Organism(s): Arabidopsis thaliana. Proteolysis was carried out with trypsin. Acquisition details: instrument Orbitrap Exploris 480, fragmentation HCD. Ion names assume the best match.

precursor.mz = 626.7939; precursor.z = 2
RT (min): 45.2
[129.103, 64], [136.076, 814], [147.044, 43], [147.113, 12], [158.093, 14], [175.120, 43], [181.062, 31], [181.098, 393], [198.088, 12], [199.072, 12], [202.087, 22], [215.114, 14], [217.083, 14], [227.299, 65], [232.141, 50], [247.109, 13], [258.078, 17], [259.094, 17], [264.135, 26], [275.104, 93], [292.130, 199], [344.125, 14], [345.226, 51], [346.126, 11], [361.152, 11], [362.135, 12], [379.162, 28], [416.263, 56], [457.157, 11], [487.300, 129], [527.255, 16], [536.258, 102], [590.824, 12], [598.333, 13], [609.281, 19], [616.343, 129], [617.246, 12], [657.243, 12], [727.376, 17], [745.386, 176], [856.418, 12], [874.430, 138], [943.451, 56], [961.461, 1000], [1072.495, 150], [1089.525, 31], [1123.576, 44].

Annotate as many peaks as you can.
136.08 -> imm. Y | 158.09 -> y1-NH3 | 175.12 -> y1 | 199.07 -> int(SE-H2O) | 215.11 -> y2-NH3 | 217.08 -> int(SE) | 232.14 -> y2 | 259.09 -> int(EE) | 264.14 -> a2 | 275.10 -> b2-NH3 | 292.13 -> b2 | 345.23 -> y3 | 346.13 -> int(SEE) | 361.15 -> b3-H2O | 362.14 -> b3-NH3 | 379.16 -> b3 | 416.26 -> y4 | 487.30 -> y5 | 536.26 -> y10-H2O 2+ | 598.33 -> y6-H2O | 616.34 -> y6 | 727.38 -> y7-H2O | 745.39 -> y7 | 856.42 -> y8-H2O | 874.43 -> y8 | 943.45 -> y9-H2O | 961.46 -> y9 | 1072.50 -> y10-NH3 | 1089.53 -> y10

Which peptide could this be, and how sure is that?
YQSEEEAALGR, probability 0.99

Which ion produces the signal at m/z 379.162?
m/z 379.162 is due to b3, that is, the first 3 residues (YQS), charge 1+.

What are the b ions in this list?
b2 and b3.